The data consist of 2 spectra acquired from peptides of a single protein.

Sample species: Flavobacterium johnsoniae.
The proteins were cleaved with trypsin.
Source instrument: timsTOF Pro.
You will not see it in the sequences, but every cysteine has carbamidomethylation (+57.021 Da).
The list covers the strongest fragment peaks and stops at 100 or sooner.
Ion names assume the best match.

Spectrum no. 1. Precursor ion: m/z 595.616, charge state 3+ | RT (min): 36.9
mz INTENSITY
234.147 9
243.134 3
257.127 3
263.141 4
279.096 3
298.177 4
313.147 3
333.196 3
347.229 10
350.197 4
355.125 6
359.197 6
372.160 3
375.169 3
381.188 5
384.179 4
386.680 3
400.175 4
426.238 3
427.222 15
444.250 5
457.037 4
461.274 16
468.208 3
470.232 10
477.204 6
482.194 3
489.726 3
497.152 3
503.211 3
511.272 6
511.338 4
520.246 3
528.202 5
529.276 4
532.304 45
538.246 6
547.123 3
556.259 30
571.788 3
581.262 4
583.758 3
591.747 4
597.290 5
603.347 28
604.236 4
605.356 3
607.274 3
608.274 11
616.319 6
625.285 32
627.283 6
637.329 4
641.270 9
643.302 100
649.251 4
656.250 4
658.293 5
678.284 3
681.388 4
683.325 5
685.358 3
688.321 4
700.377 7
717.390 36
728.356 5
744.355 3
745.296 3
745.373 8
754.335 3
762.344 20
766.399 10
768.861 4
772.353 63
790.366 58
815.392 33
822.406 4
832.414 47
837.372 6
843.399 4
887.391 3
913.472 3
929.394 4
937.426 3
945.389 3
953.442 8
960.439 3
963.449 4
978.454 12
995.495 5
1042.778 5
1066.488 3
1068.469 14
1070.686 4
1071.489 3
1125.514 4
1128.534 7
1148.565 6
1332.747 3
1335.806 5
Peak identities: 234.147 y2, 347.229 y3, 461.274 y4, 532.304 y5, 603.347 y6, 717.390 y7, 359.197 y7++, 832.414 y8, 995.495 y9, 571.788 y10++, 298.177 b3, 427.222 b4, 556.259 b5, 643.302 b6, 790.366 b7, 953.442 b8, 1068.469 b9, 444.250 y4-NH3, 350.197 y7-H2O++, 815.392 y8-NH3, 978.454 y9-NH3, 489.726 y9-NH3++, 1125.514 y10-NH3, 538.246 b5-H2O, 625.285 b6-H2O, 772.353 b7-H2O, 243.134 int(IE), 257.127 int(NAA)
Match: SPIEESFYDNAANLSK (confident, 98%)

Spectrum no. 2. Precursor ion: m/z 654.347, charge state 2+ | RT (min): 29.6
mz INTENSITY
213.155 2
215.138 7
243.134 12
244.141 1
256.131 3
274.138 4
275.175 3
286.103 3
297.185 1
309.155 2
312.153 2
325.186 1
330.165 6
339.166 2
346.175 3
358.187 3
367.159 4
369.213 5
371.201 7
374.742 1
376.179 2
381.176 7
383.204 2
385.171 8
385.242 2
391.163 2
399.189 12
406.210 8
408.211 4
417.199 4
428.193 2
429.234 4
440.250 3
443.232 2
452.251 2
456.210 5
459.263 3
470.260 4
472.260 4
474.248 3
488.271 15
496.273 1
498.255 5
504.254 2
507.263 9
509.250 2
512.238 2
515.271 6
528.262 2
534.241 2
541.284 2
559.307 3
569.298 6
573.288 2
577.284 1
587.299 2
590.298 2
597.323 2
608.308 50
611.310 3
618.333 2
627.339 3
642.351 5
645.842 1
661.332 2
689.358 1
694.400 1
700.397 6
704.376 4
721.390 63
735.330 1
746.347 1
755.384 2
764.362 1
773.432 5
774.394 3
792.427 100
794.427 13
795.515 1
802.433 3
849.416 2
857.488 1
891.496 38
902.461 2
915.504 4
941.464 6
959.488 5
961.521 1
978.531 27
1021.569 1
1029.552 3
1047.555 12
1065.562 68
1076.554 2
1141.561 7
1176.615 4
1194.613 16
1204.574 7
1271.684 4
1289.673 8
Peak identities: 275.175 y3, 406.210 y4, 507.263 y5, 608.308 y6, 721.390 y7, 792.427 y8, 891.496 y9, 978.531 y10, 1065.562 y11, 1194.613 y12, 243.134 b2, 330.165 b3, 417.199 b4, 587.299 b6, 700.397 b7, 590.298 y6-H2O, 704.376 y7-NH3, 961.521 y10-NH3, 1047.555 y11-H2O, 1176.615 y12-H2O, 312.153 b3-H2O, 399.189 b4-H2O, 498.255 b5-H2O, 569.298 b6-H2O, 215.138 a2, 559.307 a6, 645.842 precursor-NH3++, 256.131 int(SSV-H2O), 274.138 int(SSV), 385.242 int(VAIT), 391.163 int(TTMG)
Match: LESSVAITTMGAK (confident, 99%)

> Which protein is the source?
Outer membrane receptor proteins, mostly Fe transport (SAMN05444388_101690, A0A1M5H4G5).

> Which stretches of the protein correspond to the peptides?
LESSVAITTMGAK (128-140), SPIEESFYDNAANLSK (655-670).

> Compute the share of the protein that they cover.
Sequence coverage: 29/879 residues, 3%.